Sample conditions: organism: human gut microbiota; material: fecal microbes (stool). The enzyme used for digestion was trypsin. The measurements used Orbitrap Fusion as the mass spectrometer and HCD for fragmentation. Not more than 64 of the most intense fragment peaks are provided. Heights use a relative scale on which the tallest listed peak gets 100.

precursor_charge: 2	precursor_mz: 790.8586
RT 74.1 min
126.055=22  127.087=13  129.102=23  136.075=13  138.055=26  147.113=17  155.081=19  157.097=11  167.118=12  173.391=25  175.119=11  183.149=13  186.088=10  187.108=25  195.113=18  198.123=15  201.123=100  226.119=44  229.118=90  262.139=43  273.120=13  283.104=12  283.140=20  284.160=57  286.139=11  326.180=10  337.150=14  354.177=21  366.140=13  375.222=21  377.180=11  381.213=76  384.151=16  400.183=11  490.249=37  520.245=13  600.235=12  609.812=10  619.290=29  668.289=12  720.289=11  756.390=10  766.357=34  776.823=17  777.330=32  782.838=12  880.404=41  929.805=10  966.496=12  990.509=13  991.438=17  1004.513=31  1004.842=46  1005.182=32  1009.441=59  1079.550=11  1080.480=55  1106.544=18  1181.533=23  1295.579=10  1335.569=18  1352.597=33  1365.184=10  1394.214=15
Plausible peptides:
* VEGNTAENFEDIDK (prob. 99%)
Mass error: +1.5 ppm
Matched intensity: 45%
Annotated peaks: {"a2+": 201.123, "b2+": 229.118, "y8+": 1009.441, "y9+": 1080.480, "y2+": 262.139, "y7+": 880.404, "y4+": 490.249, "y6+": 766.357, "y12+": 1352.597, "y5+": 619.290, "y10+": 1181.533, "y1-H2O+": 129.102, "y3+": 375.222, "y12-NH3+": 1335.569, "y1+": 147.113, "y8-H2O+": 991.438, "int(GNT)": 273.120, "y12-NH3++": 668.289, "b3+": 286.139, "b4+": 400.183, "y11+": 1295.579}